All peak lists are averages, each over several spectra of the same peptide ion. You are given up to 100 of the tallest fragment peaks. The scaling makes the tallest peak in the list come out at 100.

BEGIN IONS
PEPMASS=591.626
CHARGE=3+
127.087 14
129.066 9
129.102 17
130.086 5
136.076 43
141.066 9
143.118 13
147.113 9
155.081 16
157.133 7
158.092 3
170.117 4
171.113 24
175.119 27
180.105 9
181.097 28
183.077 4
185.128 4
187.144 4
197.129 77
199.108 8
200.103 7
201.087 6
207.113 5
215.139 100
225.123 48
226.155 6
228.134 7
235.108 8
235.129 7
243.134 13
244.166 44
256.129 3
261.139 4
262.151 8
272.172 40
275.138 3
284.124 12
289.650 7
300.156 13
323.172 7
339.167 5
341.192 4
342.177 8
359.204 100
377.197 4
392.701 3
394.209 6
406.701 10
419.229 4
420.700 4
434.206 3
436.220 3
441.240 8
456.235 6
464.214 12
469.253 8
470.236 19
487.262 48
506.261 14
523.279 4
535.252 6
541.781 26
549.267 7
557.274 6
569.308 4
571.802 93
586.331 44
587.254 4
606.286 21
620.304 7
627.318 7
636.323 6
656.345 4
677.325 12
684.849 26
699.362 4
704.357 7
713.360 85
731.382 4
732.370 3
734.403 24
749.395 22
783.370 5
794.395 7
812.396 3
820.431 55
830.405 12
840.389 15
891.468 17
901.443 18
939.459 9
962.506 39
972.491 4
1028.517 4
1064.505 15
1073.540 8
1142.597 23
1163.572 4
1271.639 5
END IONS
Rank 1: ELGPEPM[+57.0215]AAAYVQPSR 70%; [+57.0215]-ELGPEPMAAAYVQPSR 25%
Matched peaks for the first candidate:
m/z 359.204: y(3)+
m/z 215.139: a(2)+
m/z 820.431: y(7)+
m/z 487.262: y(4)+
m/z 225.123: b(2)-H2O+
m/z 586.331: y(5)+
m/z 136.076: immonium Y
m/z 962.506: y(9)+
m/z 175.119: y(1)+
m/z 749.395: y(6)+
m/z 470.236: y(4)-NH3+
m/z 891.468: y(8)+
m/z 300.156: b(3)+
m/z 243.134: b(2)+
m/z 284.124: internal-GPE
m/z 180.105: y(3)++
m/z 342.177: y(3)-NH3+
m/z 469.253: y(4)-H2O+
m/z 262.151: y(2)+
m/z 235.129: y(4)-H2O++
m/z 731.382: y(6)-H2O+
m/z 341.192: y(3)-H2O+
m/z 569.308: y(5)-NH3+
m/z 732.370: y(6)-NH3+
m/z 158.092: y(1)-NH3+

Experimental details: Origin (species): Escherichia coli. Fragmentation was carried out by HCD.